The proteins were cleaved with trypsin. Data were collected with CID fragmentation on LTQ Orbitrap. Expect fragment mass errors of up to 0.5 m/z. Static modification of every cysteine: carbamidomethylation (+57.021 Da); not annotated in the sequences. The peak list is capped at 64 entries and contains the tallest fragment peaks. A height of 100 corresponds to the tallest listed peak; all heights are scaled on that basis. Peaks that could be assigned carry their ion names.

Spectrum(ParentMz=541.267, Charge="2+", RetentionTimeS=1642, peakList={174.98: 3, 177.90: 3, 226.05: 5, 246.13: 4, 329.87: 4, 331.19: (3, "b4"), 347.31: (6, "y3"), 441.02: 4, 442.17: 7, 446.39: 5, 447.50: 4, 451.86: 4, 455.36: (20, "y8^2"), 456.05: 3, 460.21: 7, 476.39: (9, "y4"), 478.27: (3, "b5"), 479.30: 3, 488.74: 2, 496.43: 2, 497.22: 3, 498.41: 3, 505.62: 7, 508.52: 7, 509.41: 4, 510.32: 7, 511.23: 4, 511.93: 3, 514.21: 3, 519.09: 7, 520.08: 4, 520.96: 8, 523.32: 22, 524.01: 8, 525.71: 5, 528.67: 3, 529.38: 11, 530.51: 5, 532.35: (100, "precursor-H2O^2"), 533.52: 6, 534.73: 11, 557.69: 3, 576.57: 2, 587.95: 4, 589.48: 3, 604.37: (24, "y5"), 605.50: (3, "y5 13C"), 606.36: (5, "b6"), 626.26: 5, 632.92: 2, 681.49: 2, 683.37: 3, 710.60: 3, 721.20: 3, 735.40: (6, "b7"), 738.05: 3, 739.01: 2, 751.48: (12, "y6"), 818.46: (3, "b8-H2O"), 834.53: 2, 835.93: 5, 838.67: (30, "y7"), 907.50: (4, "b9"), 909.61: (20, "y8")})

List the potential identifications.
ATASFQETAR (confidence 99%)

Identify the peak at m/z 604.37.
The signal at m/z 604.37 is annotated y5: the last 5 residues (QETAR), charge 1+.